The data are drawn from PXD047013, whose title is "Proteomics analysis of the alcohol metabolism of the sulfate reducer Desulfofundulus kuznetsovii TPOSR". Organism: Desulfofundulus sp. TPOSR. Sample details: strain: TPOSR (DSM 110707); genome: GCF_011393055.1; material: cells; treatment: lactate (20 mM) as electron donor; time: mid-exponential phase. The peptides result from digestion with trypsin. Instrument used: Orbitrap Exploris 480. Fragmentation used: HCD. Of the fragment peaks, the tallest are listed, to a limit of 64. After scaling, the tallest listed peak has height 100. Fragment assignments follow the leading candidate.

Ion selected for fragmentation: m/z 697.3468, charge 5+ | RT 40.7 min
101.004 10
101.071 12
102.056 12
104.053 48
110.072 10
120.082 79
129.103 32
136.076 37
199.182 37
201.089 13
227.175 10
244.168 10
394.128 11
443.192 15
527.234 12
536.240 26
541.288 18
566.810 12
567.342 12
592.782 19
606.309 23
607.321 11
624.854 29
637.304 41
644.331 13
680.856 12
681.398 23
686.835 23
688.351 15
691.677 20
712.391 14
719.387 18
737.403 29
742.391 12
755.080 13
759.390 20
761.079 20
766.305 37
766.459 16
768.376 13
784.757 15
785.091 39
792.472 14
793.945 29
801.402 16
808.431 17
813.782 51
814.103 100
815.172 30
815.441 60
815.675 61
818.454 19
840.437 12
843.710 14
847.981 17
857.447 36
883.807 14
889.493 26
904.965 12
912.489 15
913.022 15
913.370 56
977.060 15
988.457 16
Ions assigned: 244.17 -> y2; 792.47 -> y6; 567.34 -> y9(2+); 624.85 -> y10(2+); 681.40 -> y11(2+); 766.46 -> y13(2+); 847.98 -> y14(2+); 912.49 -> y15(2+); 761.08 -> y19(3+); 784.76 -> y20(3+); 813.78 -> y21(3+); 766.31 -> b13(2+); 129.10 -> y1-H2O; 102.06 -> E immonium; 104.05 -> M immonium; 120.08 -> F immonium; 136.08 -> Y immonium; 785.09 -> y20(3+) iso1
First choice: DTDRDFFM(ox)SAEEAKEYGIIDEVLTYRKPK, strong
PTMs: oxidation on M8; Elemental formula: C154H236N38O52S; Calculated mass: 3481.6712 Da; Matched intensity: 33%; Backbone bonds with an ion: 12 of 28; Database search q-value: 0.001; Stretches of unproven order: D1-M8, E11-A13, G17-I18, E21-L23, T24-K27, P28-K29